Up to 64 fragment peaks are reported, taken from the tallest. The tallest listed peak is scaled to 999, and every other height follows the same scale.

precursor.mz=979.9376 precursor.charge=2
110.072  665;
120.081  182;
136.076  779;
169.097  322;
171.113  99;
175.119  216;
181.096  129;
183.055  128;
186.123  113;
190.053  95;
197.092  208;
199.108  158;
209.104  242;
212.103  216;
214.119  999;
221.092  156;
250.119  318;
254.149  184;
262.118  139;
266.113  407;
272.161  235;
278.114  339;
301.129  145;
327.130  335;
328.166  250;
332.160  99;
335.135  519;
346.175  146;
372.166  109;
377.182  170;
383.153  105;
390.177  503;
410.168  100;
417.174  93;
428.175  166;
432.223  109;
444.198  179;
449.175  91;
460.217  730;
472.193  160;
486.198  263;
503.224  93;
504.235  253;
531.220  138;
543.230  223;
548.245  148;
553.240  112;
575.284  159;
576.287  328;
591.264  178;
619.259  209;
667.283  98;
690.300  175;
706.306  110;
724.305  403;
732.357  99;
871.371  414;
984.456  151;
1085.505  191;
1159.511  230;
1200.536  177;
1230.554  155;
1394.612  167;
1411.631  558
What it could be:
#1 VNYGNPNDTLFGNYHAY, probability 99%
Modified residues: none | Calculated monoisotopic mass: 1957.8595 Da | Error: +0.6 ppm | Share of listed intensity explained: 60% | Backbone bonds with an ion: 11 of 16 | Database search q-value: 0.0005 | Observed mass: 1957.861 Da | Cleavage: one end was not made by the enzyme | Residues whose order the peaks leave open: V1-N2, G4-N5, P6-N7, H15-Y17
Interpreted peaks: 110.07 [Imm-H], 120.08 [Imm-F], 136.08 [Imm-Y], 186.12 [a2], 197.09 [b2-NH3], 209.10 [internal HA], 212.10 [internal NP], 214.12 [b2], 221.09 [internal YG], 250.12 [internal NY-CO], 278.11 [internal NY], 301.13 [internal YH], 327.13 [internal PND], 335.14 [internal NYG], 372.17 [y3-H2O], 377.18 [b3], 390.18 [y3], 417.17 [b4-NH3], 428.18 [internal PNDT], 432.22 [internal LFGN], 449.18 [internal NYGN], 472.19 [internal GNYH], 531.22 [b5-NH3], 548.25 [b5], 553.24 [y4], 667.28 [y5], 724.31 [y6], 871.37 [y7], 984.46 [y8], 1085.51 [y9], 1200.54 [y10], 1394.61 [y12-NH3], 1411.63 [y12]

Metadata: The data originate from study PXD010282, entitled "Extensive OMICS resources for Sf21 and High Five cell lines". Species listed for the study: Spodoptera frugiperda and Trichoplusia ni. Recorded for this sample: strain: Sf21; material: cells; extract: tryptic peptides, high pH reversed-phase prefractionated; method: MaxQuant Andromeda peak list, HCD FTMS. Protease used: trypsin. Fragments with a clear isotope pattern were recalculated as singly charged ions.